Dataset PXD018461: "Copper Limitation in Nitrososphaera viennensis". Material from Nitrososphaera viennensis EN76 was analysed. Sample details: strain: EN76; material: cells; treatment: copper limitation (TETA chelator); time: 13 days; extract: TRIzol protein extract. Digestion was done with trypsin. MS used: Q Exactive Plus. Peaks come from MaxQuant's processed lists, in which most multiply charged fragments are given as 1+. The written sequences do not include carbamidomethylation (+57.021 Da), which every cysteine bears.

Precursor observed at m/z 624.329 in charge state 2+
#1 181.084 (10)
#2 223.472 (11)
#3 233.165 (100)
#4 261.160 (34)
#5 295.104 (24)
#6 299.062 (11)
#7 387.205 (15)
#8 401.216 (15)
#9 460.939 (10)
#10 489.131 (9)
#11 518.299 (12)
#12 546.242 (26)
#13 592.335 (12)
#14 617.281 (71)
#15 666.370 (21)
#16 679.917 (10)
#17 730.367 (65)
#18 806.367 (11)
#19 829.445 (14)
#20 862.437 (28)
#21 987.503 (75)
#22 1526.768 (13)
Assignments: 546.242 y4 | 617.281 y5 +A | 730.367 y6 +L | 829.445 y7 +V | 987.503 y9 +GT | 261.160 b2 +IF | 518.299 b5 +GTV | 666.370 y6-CH4SO | 401.216 b4-H2O | 233.165 a2 | 592.335 precursor-CH4SO(2+)
Leading candidate: IFGTVLAHSM(ox)R
Confidence in the match: 99%
Modified residues: oxidation on M10 | Calculated mass: 1246.6492 Da | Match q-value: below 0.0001 | Source protein: Archaeal A1A0-type ATP synthase, subunit C (atpC, A0A060HTY0) | Precursor neutral mass: 1246.643 Da | Residues whose order the peaks leave open: I1-F2, G3-T4, H8-R11